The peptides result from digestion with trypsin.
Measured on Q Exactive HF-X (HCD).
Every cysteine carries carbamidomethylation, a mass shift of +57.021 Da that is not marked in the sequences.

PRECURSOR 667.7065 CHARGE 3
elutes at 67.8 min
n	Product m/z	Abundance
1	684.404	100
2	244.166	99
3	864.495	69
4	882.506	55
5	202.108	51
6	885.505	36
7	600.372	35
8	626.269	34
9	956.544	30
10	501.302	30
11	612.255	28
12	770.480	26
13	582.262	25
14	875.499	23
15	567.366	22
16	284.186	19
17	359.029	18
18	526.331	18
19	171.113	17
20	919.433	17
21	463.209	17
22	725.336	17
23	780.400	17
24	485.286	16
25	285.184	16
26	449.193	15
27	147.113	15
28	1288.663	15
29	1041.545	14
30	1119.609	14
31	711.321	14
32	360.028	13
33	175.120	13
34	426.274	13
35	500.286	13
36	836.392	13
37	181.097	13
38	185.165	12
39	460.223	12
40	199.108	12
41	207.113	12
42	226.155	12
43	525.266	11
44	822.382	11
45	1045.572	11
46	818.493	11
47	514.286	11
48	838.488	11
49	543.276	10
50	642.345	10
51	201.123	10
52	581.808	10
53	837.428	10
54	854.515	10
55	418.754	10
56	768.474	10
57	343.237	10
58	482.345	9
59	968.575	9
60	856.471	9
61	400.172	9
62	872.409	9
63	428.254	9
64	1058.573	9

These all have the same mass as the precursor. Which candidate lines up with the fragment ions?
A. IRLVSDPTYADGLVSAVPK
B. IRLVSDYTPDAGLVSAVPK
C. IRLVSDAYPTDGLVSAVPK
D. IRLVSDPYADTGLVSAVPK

Choice A, IRLVSDPTYADGLVSAVPK.

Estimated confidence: very strong, 99%
Peak labels:
y1 147.113
y2 244.166
y3 343.237
y5 501.302
y6 600.372
y8 770.480
y9 885.505
y10 956.544
y11 1119.609
b4 482.345
b6 684.404
b8 882.506
b9 1045.572
b12 1288.663
y2-H2O 226.155
b8-H2O 864.495
b9-H2O^2 514.286
a8 854.515
int(GL) 171.113
int(PT-H2O) 181.097
int(PT) 199.108